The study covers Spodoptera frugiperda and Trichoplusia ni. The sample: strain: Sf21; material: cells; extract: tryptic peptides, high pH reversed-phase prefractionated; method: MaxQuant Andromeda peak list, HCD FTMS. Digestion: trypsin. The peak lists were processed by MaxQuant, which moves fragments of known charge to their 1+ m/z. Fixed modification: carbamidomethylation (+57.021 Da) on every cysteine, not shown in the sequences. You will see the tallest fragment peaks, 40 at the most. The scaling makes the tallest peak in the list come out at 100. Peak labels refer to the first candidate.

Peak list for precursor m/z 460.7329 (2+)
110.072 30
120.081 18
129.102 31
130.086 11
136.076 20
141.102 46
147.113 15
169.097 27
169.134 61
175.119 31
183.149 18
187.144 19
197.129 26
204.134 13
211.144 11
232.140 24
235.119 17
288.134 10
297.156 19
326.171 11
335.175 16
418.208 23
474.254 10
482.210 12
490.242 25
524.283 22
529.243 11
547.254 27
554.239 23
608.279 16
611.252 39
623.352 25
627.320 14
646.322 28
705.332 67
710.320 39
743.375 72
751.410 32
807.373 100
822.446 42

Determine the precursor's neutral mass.
Subtract 1.00728 from the m/z and multiply the result by 2: 919.451 Da.

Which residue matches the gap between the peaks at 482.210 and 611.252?
The peaks are 129.042 apart, matching glutamate (E) with residue mass 129.043.

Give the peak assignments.
  147.113 y1 +K
  204.134 y2 +G
  335.175 y3 +M
  482.210 y4 +M[Oxidation]
  611.252 y5 +E
  710.320 y6 +V
  807.373 y7 +P
  211.144 b2 +IP
  129.102 y1-H2O
  130.086 y1-NH3
  547.254 y5-CH4SO
  646.322 y6-CH4SO
  743.375 y7-CH4SO
  183.149 a2
  326.171 int(PVE)

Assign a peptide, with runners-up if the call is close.
IPVEM[Oxidation]MGK 95%; alternatively IPVEMM[Oxidation]GK 5%
Positional isomers that this scan does not fully resolve.

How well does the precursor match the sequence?
+0.6 ppm, based on a calculated m/z of 460.7326.

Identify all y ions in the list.
y1, y2, y3, y4, y5, y6 and y7.